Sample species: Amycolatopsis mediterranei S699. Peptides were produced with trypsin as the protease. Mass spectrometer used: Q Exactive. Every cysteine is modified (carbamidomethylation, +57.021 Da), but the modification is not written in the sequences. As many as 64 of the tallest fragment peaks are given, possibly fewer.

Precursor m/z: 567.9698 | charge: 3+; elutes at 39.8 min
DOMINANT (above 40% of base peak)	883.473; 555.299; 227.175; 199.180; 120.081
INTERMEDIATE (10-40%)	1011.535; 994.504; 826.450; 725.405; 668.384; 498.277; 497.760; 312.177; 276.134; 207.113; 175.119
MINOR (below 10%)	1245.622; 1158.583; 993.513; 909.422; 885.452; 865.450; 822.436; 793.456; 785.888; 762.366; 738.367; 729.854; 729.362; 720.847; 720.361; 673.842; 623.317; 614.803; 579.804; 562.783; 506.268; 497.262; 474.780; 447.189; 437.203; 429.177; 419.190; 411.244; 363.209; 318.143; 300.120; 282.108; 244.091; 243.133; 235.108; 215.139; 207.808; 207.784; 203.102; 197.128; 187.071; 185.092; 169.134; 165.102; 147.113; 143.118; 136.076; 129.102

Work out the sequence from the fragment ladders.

The precursor ion at m/z 567.9698 carries charge 3+, so its neutral mass is 1700.888 Da.

Start at 19.018 (water plus a proton) and follow the y series from the C-terminus:
y1 175.119: +156.101 = R
y2 312.177: +137.058 = H
y3 411.244: +99.067 = V
y4 498.277: +87.033 = S
y5 555.299: +57.022 = G
y6 668.384: +113.085 = L/I
y7 725.405: +57.021 = G
y8 826.450: +101.045 = T
y9 883.473: +57.023 = G
y10 1011.535: +128.062 = Q
y12 1245.622: +234.087 = a gap consistent with A + Y, or F + S, or M(+15.99) + S
From the final y ion to the whole peptide (MH+): 456.27 = a gap, not read here

Partial sequence: <gap 456.27><gap 234.087>QGTGLGSVHR. L is written for L/I.

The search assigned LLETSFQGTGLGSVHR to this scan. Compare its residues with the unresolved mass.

456.27 Da is LLET, whose residues add up to 456.258.
234.087 Da is SF, whose residues add up to 234.100.
The whole peptide comes to 1700.885 Da, against 1700.888 measured.

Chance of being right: 99%
Fragment ions: 199.180: a2, 883.473: y9, 555.299: y5, 227.175: b2, 120.081: F immonium, 725.405: y7, 175.119: y1, 1011.535: y10, 312.177: y2, 826.450: y8, 498.277: y4, 276.134: internal FQ, 668.384: y6, 207.113: internal SF-CO, 994.504: y10-NH3, 497.760: y10-NH3++, 411.244: y3, 243.133: internal LE, 673.842: y13++, 738.367: y14++, 729.362: y14-H2O++, 215.139: internal LE-CO, 497.262: y10-H2O++, 623.317: y12++, 1245.622: y12, 579.804: y11++, 506.268: y10++, 235.108: internal SF, 729.854: y14-NH3++, 993.513: y10-H2O, 614.803: y12-NH3++, 363.209: y7++